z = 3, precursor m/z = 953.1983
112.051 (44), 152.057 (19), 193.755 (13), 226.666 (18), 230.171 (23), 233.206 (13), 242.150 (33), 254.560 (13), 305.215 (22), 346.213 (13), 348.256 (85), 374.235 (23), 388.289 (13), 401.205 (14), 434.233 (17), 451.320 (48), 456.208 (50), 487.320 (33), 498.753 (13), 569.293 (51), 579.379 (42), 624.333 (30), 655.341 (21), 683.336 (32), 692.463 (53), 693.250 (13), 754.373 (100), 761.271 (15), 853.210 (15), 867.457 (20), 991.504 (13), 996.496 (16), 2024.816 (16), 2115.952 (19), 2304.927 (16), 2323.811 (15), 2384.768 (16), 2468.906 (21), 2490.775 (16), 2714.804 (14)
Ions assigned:
y1: 451.32
y2: 579.38
y3: 692.46
b1: 456.21
b2: 569.29
b3: 683.34
b4: 754.37
b5: 867.46
b6: 996.50
a3: 655.34
int. LQ: 242.15
int. ELGT: 401.21
cleaved tag: 305.22
Candidate sequences:
- [TMTpro]-C[Trioxidation]LNALEELGTLQVTSQILQK[TMTpro] (40%)
Measured neutral mass: 2856.573 Da

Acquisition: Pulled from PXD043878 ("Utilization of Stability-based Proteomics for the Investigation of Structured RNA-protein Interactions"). Source species: Homo sapiens. Cleavage enzyme: trypsin. Which instrument and fragmentation? Orbitrap Exploris 480 and HCD.